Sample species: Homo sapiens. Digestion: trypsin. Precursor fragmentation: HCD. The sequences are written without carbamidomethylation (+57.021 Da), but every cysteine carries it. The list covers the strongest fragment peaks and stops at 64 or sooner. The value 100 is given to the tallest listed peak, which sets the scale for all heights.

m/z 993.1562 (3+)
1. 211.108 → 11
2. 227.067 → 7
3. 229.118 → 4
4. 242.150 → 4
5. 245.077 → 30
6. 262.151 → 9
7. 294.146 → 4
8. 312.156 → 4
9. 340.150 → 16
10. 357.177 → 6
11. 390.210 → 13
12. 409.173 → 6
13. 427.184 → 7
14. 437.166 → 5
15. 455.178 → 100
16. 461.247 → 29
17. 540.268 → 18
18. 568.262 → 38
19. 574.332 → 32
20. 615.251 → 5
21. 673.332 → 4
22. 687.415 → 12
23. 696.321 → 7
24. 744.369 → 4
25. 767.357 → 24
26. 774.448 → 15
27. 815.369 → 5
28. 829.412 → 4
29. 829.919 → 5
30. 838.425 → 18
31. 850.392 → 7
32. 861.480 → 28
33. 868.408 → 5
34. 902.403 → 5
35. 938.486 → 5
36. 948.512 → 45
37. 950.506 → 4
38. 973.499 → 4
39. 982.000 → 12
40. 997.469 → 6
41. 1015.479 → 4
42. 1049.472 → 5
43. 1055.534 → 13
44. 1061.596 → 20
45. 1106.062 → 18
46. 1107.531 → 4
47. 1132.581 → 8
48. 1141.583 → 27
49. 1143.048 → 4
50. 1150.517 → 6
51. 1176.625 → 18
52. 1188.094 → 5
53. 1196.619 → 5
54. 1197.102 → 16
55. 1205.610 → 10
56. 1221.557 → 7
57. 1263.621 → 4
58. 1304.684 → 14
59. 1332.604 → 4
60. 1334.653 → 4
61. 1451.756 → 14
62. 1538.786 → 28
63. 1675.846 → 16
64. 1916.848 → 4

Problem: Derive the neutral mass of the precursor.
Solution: 2976.447 Da. Working: subtract the proton mass 1.00728 from the m/z, then multiply by 3.

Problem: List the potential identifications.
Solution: (pyro)-QVEDLQATFSSIHSFQDLSSSILAQSR (confidence 0.99)

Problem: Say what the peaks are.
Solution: 262.151: y2 | 390.210: y3 | 461.247: y4 | 574.332: y5 | 687.415: y6 | 774.448: y7 | 861.480: y8 | 948.512: y9 | 1061.596: y10 | 1176.625: y11 | 1304.684: y12 | 1451.756: y13 | 1538.786: y14 | 1675.846: y15 | 838.425: y15²⁺ | 938.486: y17²⁺ | 982.000: y18²⁺ | 1055.534: y19²⁺ | 1106.062: y20²⁺ | 1141.583: y21²⁺ | 1205.610: y22²⁺ | 211.108: b2 | 340.150: b3 | 455.178: b4 | 568.262: b5 | 696.321: b6 | 767.357: b7 | 868.408: b8 | 1015.479: b9 | 829.412: y15-H2O²⁺ | 829.919: y15-NH3²⁺ | 1132.581: y21-H2O²⁺ | 1197.102: y22-NH3²⁺ | 437.166: b4-H2O | 850.392: b8-H2O | 997.469: b9-H2O | 312.156: a3 | 427.184: a4 | 540.268: a5 | 227.067: int ED-H2O | 229.118: int VE | 242.150: int LQ | 245.077: int ED | 357.177: int DLQ